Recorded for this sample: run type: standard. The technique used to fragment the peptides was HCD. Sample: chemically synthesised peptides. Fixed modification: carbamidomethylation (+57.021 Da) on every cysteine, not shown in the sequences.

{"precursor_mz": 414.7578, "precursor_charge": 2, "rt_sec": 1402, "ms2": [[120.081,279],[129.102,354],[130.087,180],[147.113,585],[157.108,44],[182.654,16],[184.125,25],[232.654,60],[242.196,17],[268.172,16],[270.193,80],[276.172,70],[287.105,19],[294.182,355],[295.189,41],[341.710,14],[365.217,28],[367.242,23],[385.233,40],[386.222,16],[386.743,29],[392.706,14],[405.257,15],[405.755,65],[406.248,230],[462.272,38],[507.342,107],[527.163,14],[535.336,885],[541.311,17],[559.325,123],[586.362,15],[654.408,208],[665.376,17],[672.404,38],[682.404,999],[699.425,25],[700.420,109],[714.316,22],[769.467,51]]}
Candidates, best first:
* RLPPAFK (high)
Formula: C40H65N11O8
Monoisotopic mass: 827.5018 Da
Precursor mass error: -0.9 ppm
Intensity explained: 90%
Cleavages seen: 6 of 6
Identified fragments:
- 147.113: y1
- 294.182: y2
- 365.217: y3
- 462.272: y4
- 559.325: y5
- 672.404: y6
- 270.193: b2
- 367.242: b3
- 232.654: b4^2+
- 535.336: b5
- 268.172: b5^2+
- 682.404: b6
- 341.710: b6^2+
- 129.102: y1-H2O
- 130.087: y1-NH3
- 276.172: y2-H2O
- 665.376: b6-NH3
- 242.196: a2
- 507.342: a5
- 654.408: a6
- 405.755: precursor-H2O^2+
- 406.248: precursor-NH3^2+
- 120.081: Imm-F